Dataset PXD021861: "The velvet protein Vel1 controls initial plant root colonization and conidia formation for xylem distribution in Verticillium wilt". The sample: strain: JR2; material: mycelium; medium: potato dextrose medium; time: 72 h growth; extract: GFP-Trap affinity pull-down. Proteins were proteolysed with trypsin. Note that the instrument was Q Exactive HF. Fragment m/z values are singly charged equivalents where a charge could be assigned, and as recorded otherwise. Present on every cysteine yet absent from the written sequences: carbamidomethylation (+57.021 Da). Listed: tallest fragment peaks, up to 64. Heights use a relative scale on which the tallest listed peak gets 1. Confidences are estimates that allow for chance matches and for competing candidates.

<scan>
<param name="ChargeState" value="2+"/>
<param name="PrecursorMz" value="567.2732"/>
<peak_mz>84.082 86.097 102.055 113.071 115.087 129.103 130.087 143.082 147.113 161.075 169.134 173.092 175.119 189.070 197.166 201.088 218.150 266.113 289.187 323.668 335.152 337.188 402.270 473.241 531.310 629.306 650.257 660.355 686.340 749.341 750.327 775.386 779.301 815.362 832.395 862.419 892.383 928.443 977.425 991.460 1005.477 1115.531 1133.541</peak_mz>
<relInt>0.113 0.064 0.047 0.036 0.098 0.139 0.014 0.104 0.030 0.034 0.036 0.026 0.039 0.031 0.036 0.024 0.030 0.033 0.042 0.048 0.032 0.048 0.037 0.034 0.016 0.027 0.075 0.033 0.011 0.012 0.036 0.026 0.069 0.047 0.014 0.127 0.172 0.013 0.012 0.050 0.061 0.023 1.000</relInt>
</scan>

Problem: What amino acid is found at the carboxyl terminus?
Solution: Lysine, i.e. K.

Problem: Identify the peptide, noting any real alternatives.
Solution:
1) AAESDEELAAK, probable, 90%

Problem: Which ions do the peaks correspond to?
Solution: 147.113: y1 +K, 218.150: y2 +A, 289.187: y3 +A, 402.270: y4 +L, 531.310: y5 +E, 660.355: y6 +E, 775.386: y7 +D, 862.419: y8 +S, 991.460: y9 +E, 143.082: b2 +AA, 129.103: y1-H2O, 130.087: y1-NH3, 115.087: a2, 1133.541: parent, 84.082: immonium K-NH3, 86.097: immonium L/I, 102.055: immonium E

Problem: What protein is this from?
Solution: Mitochondrial acidic protein MAM33 (BJF96_g5772, A0A2J8C1J4), residues 57 to 67.

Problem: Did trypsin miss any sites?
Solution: Missed cleavages: none.